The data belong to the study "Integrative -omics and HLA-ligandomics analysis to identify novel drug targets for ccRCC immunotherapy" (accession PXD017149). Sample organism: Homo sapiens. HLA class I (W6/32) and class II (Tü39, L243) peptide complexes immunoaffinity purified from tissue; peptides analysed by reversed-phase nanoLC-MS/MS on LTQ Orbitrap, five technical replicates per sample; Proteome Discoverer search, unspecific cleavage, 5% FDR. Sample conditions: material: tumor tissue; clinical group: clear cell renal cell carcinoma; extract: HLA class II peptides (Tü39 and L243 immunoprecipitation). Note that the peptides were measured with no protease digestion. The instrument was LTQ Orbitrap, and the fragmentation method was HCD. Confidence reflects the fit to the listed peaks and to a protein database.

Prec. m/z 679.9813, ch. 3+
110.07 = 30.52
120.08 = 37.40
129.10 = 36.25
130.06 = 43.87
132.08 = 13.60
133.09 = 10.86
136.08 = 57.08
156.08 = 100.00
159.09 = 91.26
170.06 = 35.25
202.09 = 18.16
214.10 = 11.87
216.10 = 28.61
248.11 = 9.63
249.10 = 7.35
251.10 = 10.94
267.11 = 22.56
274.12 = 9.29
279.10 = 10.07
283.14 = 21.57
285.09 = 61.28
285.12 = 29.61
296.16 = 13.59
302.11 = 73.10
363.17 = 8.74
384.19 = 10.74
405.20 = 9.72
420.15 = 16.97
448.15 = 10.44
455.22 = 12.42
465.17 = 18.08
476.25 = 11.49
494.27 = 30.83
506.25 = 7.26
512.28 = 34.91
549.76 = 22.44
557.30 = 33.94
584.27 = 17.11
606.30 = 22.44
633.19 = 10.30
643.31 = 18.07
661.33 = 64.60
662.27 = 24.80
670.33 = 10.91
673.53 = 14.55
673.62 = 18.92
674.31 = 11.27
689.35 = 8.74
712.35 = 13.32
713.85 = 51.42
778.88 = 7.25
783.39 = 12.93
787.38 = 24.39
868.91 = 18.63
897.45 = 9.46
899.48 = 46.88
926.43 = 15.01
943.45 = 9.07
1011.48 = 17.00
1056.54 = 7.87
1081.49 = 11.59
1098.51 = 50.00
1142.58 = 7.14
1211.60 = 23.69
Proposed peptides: {"WDYFSQLSNNAKEAVEH": "99%"}
Calculated mass: 2036.9228 Da; Matched intensity: 61%; Residues whose order the peaks leave open: none
What each peak is: {"imm. H": 110.07, "imm. F": 120.08, "imm. Y": 136.08, "y1": 156.08, "imm. W": 159.09, "internal-SQ": 216.10, "internal-DY-CO": 251.10, "y2-H2O": 267.11, "a2": 274.12, "internal-DY": 279.10, "y2": 285.12, "b2": 302.11, "internal-FSQ": 363.17, "y3": 384.19, "y4": 455.22, "b3": 465.17, "y9^2": 506.25, "y10^2": 549.76, "y5": 584.27, "y11^2": 606.30, "y12-H2O^2": 661.33, "y12^2": 670.33, "parent-NH3^3": 674.31, "y6": 712.35, "y13^2": 713.85, "y7": 783.39, "y14^2": 787.38, "y15^2": 868.91, "y8": 897.45, "y16^2": 926.43, "y9": 1011.48, "y10-NH3": 1081.49, "y10": 1098.51, "y11": 1211.60}